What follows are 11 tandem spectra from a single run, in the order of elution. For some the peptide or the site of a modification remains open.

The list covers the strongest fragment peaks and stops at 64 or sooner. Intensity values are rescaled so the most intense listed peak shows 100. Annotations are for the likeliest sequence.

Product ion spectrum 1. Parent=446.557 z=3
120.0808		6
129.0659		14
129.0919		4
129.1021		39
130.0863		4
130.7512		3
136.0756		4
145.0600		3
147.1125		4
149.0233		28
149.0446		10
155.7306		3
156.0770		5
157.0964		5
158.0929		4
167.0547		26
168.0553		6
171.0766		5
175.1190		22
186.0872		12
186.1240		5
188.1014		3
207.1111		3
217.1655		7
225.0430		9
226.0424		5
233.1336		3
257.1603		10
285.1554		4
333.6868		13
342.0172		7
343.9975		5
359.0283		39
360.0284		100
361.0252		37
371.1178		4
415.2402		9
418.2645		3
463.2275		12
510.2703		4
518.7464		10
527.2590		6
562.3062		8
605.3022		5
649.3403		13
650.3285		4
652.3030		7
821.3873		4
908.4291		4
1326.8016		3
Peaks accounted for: 175.12: y1 +R, 333.69: y5++, 463.23: y8++ +SGD, 527.26: y9++ +Q, 605.30: y11++ +GV, 129.07: b2 +AG, 186.09: b3 +G, 285.16: b4 +V, 415.24: y3-NH3, 562.31: y4-NH3, 649.34: y5-NH3, 821.39: y7-NH3, 908.43: y8-NH3, 518.75: y9-NH3++, 158.09: a3, 257.16: a4, 120.08: imm(F)
Peptide: AGGVQSGDSFTRR (prob. 99%)
Explained intensity: 28%; Bond coverage: 6 of 12; Order not shown by the fragments: A1-G2, S6-D8, S9-R12

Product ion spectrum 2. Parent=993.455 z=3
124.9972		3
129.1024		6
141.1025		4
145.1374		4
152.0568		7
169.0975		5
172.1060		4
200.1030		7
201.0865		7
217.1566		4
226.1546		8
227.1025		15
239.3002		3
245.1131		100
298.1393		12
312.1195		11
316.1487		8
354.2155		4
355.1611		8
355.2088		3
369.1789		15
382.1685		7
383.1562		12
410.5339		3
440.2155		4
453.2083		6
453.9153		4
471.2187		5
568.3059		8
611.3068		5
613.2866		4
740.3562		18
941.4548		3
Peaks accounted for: nothing assigned
Peptide: unidentified

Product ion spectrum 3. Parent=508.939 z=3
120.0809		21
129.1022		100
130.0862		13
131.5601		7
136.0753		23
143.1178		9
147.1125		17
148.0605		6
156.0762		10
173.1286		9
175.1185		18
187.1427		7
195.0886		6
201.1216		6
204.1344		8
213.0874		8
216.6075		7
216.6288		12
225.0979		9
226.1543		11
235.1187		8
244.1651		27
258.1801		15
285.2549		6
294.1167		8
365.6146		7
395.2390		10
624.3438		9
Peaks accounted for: nothing assigned
Peptide: no peptide assigned

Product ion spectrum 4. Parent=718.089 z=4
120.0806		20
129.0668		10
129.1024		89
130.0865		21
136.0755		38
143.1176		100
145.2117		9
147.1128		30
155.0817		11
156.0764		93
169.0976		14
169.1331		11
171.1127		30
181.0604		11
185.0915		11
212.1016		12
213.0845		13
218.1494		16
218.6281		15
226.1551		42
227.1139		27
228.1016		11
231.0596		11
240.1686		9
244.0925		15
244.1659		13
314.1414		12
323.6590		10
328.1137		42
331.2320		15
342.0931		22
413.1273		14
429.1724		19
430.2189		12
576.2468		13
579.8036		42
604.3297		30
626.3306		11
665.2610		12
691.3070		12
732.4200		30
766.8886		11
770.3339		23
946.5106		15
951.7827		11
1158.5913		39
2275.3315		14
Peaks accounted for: 147.11: y1 +K, 218.15: y2 +A, 331.23: y3 +L, 604.33: y6 +ASD, 732.42: y7 +K, 946.51: y9 +DV, 1158.59: y11 +PD, 579.80: y11++, 171.11: b2 +AV, 129.10: y1-H2O, 130.09: y1-NH3, 143.12: a2, 328.11: internal DPD
Peptide: AVQDDAPKADDNEQVDPDDVKASDLAK (prob. 90%)
Explained intensity: 46%; Bond coverage: 8 of 26; Order not shown by the fragments: A1-V2, Q3-D16, P17-D18, D19-V20, A22-D24

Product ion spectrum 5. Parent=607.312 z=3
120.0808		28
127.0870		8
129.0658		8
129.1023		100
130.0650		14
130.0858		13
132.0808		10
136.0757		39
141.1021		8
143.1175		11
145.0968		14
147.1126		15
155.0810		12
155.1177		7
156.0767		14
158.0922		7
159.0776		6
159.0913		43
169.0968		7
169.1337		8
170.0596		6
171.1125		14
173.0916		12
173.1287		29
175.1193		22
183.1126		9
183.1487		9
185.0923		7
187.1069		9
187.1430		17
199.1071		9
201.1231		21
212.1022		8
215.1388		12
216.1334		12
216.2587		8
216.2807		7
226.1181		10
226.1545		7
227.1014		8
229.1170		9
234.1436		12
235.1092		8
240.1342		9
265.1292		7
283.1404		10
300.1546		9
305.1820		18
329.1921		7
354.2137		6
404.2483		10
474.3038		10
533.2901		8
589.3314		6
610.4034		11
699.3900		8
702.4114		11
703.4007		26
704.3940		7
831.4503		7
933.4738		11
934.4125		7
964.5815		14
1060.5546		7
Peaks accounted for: 147.11: y1 +K, 234.14: y2 +S, 305.18: y3 +A, 404.25: y4 +V, 533.29: y5 +E, 703.40: y7 +GL, 1060.55: y11, 173.09: b2 +AT, 129.10: y1-H2O, 130.09: y1-NH3, 216.13: y2-H2O, 155.08: b2-H2O, 145.10: a2, 300.15: internal GLE, 159.09: imm(W)
Peptide: ATWDSKAGNSVGLEVASK (prob. 90%)
Explained intensity: 37%; Bond coverage: 8 of 17; Order not shown by the fragments: A1-T2, W3-A7, G8-V11, G12-L13

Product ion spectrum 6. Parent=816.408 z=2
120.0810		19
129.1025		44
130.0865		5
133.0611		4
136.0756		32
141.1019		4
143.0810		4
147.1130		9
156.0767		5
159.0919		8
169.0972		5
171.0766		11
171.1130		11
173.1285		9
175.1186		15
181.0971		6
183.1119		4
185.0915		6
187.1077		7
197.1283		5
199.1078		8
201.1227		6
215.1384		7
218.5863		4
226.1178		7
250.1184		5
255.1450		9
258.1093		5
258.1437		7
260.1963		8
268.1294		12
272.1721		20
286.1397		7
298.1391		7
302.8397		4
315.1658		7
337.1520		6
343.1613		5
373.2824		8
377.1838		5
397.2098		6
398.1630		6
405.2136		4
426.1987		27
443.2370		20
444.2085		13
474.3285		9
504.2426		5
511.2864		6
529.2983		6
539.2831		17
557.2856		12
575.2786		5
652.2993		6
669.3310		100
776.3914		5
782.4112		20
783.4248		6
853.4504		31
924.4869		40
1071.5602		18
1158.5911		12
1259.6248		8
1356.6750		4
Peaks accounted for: 175.12: y1 +R, 272.17: y2 +P, 443.24: y4 +GN, 669.33: y6 +PE, 782.41: y7 +I, 853.45: y8 +A, 924.49: y9 +A, 1071.56: y10 +F, 1158.59: y11 +S, 1259.62: y12 +T, 1356.68: y13 +P, 255.15: y2-NH3, 652.30: y6-NH3, 171.08: b2-H2O, 258.11: b3-H2O, 143.08: internal AA, 171.11: internal PT-CO, 181.10: internal PT-H2O, 185.09: internal SP, 199.11: internal PT, 268.13: internal SPT-H2O, 286.14: internal SPT, 377.18: internal SFAA, 397.21: internal IPEG, 398.16: internal PEGN, 504.24: internal PTSFA, 575.28: internal PTSFAA, 120.08: imm(F)
Peptide: TSSPTSFAAIPEGNPR (prob. 99%)
Explained intensity: 56%; Bond coverage: 11 of 15; Order not shown by the fragments: T1-S3, P11-E12, G13-N14

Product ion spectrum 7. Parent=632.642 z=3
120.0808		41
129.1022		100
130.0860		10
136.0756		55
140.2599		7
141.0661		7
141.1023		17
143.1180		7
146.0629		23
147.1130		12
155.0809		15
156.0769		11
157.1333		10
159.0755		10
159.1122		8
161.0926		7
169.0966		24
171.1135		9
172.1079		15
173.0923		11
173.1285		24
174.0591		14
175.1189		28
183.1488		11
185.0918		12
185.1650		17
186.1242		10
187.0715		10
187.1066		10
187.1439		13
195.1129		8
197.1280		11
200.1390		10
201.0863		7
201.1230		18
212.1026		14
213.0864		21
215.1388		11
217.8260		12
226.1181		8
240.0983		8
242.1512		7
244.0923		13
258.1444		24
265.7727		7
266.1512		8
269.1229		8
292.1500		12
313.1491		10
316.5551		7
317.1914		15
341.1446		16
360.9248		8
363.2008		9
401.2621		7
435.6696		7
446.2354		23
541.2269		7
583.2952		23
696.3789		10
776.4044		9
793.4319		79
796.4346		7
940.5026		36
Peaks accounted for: 175.12: y1 +R, 317.19: y3 +AA, 446.24: y4 +E, 583.30: y5 +H, 292.15: y5++, 696.38: y6 +L, 793.43: y7 +P, 940.50: y8 +F, 174.06: b1 +[Acetyl]-M, 776.40: y7-NH3, 146.06: a1, 341.14: internal PDQ, 541.23: internal PDQEA, 120.08: imm(F)
Peptide: [Acetyl]-MNPDQEAKFPLHEAAR (prob. 99%)
Explained intensity: 33%; Bond coverage: 8 of 15; Order not shown by the fragments: N2-K8

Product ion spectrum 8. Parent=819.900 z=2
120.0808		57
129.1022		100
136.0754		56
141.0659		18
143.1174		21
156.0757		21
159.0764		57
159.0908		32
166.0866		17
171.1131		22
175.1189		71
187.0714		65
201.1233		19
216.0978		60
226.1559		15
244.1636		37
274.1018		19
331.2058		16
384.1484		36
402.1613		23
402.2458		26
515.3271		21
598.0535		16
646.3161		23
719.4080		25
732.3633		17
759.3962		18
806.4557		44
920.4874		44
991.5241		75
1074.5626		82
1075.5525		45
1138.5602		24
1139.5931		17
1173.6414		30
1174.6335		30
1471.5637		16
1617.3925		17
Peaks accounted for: nothing assigned
Peptide: no confident match

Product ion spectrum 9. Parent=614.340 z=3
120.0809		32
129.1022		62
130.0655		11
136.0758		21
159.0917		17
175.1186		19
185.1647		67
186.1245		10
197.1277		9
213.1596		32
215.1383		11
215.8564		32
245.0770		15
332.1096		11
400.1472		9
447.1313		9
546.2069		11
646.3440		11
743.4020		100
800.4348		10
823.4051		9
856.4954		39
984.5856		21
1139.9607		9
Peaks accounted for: 175.12: y1 +R, 646.34: y6, 743.40: y7 +P, 856.50: y8 +L, 984.59: y9 +K, 213.16: b2 +VL, 185.16: a2, 245.08: internal DE, 332.11: internal DES
Peptide: VLVDESDVKLPSGEVVR (prob. 90%)
Explained intensity: 54%; Bond coverage: 6 of 16; Order not shown by the fragments: V1-L2, V3-V8, S12-V16

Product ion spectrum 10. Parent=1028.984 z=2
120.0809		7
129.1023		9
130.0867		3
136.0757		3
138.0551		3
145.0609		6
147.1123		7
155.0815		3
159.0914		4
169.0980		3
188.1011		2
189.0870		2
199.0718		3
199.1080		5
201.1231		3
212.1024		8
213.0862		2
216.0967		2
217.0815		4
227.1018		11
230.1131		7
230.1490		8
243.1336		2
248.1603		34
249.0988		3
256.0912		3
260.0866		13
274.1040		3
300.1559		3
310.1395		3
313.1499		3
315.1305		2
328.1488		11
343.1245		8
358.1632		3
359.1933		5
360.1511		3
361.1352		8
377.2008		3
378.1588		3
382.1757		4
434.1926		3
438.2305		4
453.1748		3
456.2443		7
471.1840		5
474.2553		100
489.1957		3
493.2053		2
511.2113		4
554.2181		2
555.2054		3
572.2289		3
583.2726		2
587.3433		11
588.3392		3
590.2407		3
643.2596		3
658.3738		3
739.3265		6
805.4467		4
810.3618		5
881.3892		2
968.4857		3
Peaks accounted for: 147.11: y1 +K, 248.16: y2 +T, 377.20: y3 +E, 474.26: y4 +P, 587.34: y5 +I, 658.37: y6 +A, 805.45: y7 +F, 145.06: b2 +SG, 260.09: b3 +D, 361.14: b4 +T, 489.20: b5 +Q, 590.24: b6 +T, 129.10: y1-H2O, 130.09: y1-NH3, 230.15: y2-H2O, 359.19: y3-H2O, 456.24: y4-H2O, 343.12: b4-H2O, 471.18: b5-H2O, 572.23: b6-H2O, 643.26: b7-H2O, 189.09: internal DT-CO, 199.07: internal DT-H2O, 199.11: internal PE-CO, 212.10: internal TQ-H2O, 217.08: internal DT, 227.10: internal PE, 230.11: internal TQ, 243.13: internal LE, 256.09: internal GDT-H2O, 274.10: internal GDT, 300.16: internal ADL, 310.14: internal PET-H2O, 328.15: internal PET, 358.16: internal DLE, 382.18: internal YFA, 120.08: imm(F), 136.08: imm(Y)
Peptide: SGDTQTAADLEYFAIPETK (prob. 90%)
Explained intensity: 80%; Bond coverage: 12 of 18; Order not shown by the fragments: S1-G2, A7-Y12

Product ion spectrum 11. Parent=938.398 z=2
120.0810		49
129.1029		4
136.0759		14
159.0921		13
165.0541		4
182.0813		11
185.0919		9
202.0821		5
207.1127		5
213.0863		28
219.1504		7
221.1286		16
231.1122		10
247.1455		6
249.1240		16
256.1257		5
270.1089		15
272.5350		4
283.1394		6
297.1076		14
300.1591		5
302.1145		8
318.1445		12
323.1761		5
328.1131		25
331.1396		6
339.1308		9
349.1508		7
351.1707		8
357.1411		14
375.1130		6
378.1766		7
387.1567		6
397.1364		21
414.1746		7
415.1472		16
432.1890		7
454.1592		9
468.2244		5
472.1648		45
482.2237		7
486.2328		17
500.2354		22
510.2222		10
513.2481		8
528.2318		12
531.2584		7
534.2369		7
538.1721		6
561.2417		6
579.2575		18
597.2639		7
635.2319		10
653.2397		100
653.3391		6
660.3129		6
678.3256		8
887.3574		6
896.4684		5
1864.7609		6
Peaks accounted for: nothing assigned
Peptide: unidentified

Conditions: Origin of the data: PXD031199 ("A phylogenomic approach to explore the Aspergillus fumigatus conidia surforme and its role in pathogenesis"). Conditions of this sample: material: conidial surface peptides (trypsin shaving); medium: potato dextrose agar. Proteins were cut into peptides with trypsin. MS used: Q Exactive HF.